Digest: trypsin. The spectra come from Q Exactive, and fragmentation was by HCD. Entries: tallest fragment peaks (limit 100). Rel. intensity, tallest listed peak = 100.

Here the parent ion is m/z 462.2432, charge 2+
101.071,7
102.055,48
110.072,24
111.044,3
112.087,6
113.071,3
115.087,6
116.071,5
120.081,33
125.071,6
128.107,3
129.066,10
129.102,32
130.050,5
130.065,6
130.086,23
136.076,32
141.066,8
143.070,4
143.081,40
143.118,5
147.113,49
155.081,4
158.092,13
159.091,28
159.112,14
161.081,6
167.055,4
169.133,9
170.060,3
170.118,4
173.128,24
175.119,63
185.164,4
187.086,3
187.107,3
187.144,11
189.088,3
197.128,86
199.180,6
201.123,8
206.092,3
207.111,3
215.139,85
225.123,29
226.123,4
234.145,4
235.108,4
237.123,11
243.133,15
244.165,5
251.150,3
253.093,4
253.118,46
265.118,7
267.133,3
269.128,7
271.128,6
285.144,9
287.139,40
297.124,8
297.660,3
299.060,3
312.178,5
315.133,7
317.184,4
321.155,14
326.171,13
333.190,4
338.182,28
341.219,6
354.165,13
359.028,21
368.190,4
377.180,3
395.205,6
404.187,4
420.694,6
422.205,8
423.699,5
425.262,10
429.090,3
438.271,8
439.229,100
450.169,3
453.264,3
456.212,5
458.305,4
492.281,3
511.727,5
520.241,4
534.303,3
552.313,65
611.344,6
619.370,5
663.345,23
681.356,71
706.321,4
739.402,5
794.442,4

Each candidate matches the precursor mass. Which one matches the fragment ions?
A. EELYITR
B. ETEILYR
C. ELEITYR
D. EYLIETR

C fits best. b and y ion matches: 3 for A, 3 for B, 7 for C and 2 for D.

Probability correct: 0.99
Matched peaks: 175.119 -> y1; 338.182 -> y2; 439.229 -> y3; 552.313 -> y4; 681.356 -> y5; 794.442 -> y6; 243.133 -> b2; 158.092 -> y1-17; 321.155 -> y2-17; 422.205 -> y3-17; 534.303 -> y4-18; 663.345 -> y5-18; 225.123 -> b2-18; 354.165 -> b3-18; 102.055 -> a1; 215.139 -> a2; 237.123 -> int. TY-28; 265.118 -> int. TY; 112.087 -> imm. R-17; 136.076 -> imm. Y